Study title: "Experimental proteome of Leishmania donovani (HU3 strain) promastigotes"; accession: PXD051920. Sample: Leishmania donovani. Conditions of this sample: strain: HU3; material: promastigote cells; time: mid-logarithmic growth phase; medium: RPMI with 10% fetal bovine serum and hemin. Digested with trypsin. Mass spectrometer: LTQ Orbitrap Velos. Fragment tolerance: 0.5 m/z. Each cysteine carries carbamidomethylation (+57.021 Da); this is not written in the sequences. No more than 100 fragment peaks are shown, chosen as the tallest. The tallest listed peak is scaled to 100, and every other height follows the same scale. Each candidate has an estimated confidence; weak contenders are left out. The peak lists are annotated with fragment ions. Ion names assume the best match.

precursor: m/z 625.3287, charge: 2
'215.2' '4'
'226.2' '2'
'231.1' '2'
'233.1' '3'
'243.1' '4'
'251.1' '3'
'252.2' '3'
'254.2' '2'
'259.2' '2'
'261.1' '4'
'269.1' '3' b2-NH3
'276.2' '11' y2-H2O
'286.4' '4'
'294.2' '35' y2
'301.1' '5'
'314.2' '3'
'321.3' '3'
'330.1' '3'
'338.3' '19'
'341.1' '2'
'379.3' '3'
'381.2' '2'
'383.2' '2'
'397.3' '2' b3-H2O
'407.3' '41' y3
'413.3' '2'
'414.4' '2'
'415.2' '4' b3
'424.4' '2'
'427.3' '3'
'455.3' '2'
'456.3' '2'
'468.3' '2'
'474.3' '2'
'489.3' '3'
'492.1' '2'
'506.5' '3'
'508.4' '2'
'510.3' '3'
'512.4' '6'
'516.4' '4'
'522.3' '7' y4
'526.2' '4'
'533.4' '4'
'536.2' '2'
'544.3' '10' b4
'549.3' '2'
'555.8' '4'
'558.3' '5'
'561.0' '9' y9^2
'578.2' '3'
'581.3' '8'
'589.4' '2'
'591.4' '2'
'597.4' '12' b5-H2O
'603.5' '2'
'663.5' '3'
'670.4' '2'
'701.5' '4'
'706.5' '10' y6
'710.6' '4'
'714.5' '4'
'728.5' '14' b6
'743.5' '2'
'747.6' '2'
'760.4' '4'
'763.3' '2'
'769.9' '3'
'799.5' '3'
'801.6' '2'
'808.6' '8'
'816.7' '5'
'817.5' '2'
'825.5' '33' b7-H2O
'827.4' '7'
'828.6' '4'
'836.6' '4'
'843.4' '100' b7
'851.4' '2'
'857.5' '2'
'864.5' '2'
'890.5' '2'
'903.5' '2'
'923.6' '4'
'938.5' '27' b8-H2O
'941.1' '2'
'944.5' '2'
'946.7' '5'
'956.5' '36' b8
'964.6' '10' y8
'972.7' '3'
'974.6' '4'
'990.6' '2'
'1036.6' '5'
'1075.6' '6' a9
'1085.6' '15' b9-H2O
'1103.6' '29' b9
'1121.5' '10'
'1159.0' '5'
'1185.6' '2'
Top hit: EREEALDIFK
Reliability: very strong
Could also be: none close
Formula: C55H88N14O19
Calculated mass: 1248.6350 Da
Backbone bonds with an ion: 8 of 9
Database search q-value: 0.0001
Order not fixed by the main ion series: A5-L6